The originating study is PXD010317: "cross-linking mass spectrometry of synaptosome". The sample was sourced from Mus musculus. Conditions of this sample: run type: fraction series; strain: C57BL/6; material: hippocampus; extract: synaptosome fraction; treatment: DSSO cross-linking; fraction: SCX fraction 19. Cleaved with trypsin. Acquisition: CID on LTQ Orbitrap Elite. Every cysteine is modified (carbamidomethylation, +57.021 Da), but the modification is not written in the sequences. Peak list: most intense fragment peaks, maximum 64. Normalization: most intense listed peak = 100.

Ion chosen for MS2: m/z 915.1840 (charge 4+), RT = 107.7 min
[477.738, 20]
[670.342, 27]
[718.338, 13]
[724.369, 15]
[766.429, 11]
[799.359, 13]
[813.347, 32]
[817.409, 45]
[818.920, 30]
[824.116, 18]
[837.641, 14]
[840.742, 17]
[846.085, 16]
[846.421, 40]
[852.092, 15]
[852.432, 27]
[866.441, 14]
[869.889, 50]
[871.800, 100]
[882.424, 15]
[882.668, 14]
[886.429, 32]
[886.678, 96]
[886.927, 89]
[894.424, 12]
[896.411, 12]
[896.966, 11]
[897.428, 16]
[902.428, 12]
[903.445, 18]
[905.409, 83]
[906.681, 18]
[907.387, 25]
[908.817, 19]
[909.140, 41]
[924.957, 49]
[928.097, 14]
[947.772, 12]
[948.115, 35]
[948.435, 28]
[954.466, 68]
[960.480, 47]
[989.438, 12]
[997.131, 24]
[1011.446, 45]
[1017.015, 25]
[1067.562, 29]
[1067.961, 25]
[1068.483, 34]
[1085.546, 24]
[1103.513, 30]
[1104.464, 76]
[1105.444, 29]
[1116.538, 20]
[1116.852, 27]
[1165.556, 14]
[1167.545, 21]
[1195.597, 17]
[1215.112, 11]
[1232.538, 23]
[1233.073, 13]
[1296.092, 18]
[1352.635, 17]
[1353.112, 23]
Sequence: DTGSRAENSADQQQHLAPDLAQEQIHFSFSTTK
Confidence: 90%
Theoretical neutral mass: 3656.7091 Da; Explained intensity: 58%; Bonds covered: 15 of 32; Organism: Mus musculus; Order taken from the database: T2-A10, P18-D19, L20-A21, S28-K33
Matched peaks:
[477.738, 20] [y(8)++]
[670.342, 27] [y(6)+]
[718.338, 13] [y(12)-NH3++]
[724.369, 15] [unassigned]
[766.429, 11] [unassigned]
[799.359, 13] [unassigned]
[813.347, 32] [b(15)++]
[817.409, 45] [y(7)+]
[818.920, 30] [y(14)++]
[824.116, 18] [unassigned]
[837.641, 14] [unassigned]
[840.742, 17] [unassigned]
[846.085, 16] [unassigned]
[846.421, 40] [unassigned]
[852.092, 15] [y(22)+++]
[852.432, 27] [y(22)+++ isotope]
[866.441, 14] [unassigned]
[869.889, 50] [b(16)++]
[871.800, 100] [unassigned]
[882.424, 15] [unassigned]
[882.668, 14] [unassigned]
[886.429, 32] [y(32)++++]
[886.678, 96] [y(32)++++ isotope]
[886.927, 89] [y(32)++++ 2nd isotope]
[894.424, 12] [unassigned]
[896.411, 12] [b(17)-H2O++]
[896.966, 11] [unassigned]
[897.428, 16] [unassigned]
[902.428, 12] [unassigned]
[903.445, 18] [unassigned]
[905.409, 83] [b(17)++]
[906.681, 18] [unassigned]
[907.387, 25] [unassigned]
[908.817, 19] [unassigned]
[909.140, 41] [unassigned]
[924.957, 49] [y(16)++]
[928.097, 14] [unassigned]
[947.772, 12] [b(26)+++]
[948.115, 35] [unassigned]
[948.435, 28] [unassigned]
[954.466, 68] [y(8)+]
[960.480, 47] [y(17)++]
[989.438, 12] [b(10)+]
[997.131, 24] [unassigned]
[1011.446, 45] [b(19)++]
[1017.015, 25] [y(18)++]
[1067.562, 29] [y(9)+]
[1067.961, 25] [unassigned]
[1068.483, 34] [unassigned]
[1085.546, 24] [y(19)++]
[1103.513, 30] [b(21)++]
[1104.464, 76] [b(11)+]
[1105.444, 29] [unassigned]
[1116.538, 20] [unassigned]
[1116.852, 27] [unassigned]
[1165.556, 14] [unassigned]
[1167.545, 21] [b(22)++]
[1195.597, 17] [y(10)+]
[1215.112, 11] [unassigned]
[1232.538, 23] [unassigned]
[1233.073, 13] [unassigned]
[1296.092, 18] [b(24)++]
[1352.635, 17] [b(25)++]
[1353.112, 23] [unassigned]